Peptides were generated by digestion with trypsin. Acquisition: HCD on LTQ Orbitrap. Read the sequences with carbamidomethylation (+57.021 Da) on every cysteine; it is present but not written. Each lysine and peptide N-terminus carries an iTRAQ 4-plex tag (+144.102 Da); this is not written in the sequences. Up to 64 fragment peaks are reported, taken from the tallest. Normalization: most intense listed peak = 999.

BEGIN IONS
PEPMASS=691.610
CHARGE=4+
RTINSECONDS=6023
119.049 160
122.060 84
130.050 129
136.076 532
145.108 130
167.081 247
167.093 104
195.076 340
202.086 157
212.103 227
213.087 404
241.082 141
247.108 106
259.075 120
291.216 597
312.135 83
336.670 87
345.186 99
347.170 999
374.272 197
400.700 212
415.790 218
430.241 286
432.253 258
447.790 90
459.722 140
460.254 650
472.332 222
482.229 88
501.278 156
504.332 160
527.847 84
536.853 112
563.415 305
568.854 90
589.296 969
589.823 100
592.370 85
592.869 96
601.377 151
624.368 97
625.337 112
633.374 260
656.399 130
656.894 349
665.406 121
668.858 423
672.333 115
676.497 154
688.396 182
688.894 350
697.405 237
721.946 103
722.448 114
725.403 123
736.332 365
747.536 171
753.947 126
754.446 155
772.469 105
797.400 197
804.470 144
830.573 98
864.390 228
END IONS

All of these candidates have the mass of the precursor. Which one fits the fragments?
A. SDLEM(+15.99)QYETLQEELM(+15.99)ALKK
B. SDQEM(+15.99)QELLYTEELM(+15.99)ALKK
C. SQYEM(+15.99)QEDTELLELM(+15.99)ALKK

Candidate A, SDLEM(+15.99)QYETLQEELM(+15.99)ALKK. The counts of b and y ions that match are 17 for A, 10 for B and 8 for C.

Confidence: firm
Peaks accounted for: y1 +K 291.22; y2 +K 563.42; y3 +L 676.50; y4 +A 747.54; y4^2 374.27; y5^2 +M(+15.99) 447.79; y6^2 +L 504.33; y7^2 +E 568.85; y8^2 +E 633.37; y9^2 +Q 697.41; y10^2 +L 753.95; y11^2 +T 804.47; b2 +SD 347.17; b3 +L 460.25; b4 +E 589.30; b5 +M(+15.99) 736.33; b6 +Q 864.39; y5-CH4SO 830.57; y5-CH4SO^2 415.79; y6-CH4SO^2 472.33; y7-CH4SO^2 536.85; y8-CH4SO^2 601.38; y8-H2O^2 624.37; y9-CH4SO^2 665.41; y9-H2O^2 688.40; y9-NH3^2 688.89; y10-CH4SO^2 721.95; y11-CH4SO^2 772.47; b5-CH4SO 672.33; Imm-Y 136.08; tag ion 145.11; y10-CH4SO^2 iso1 722.45; y10^2 iso1 754.45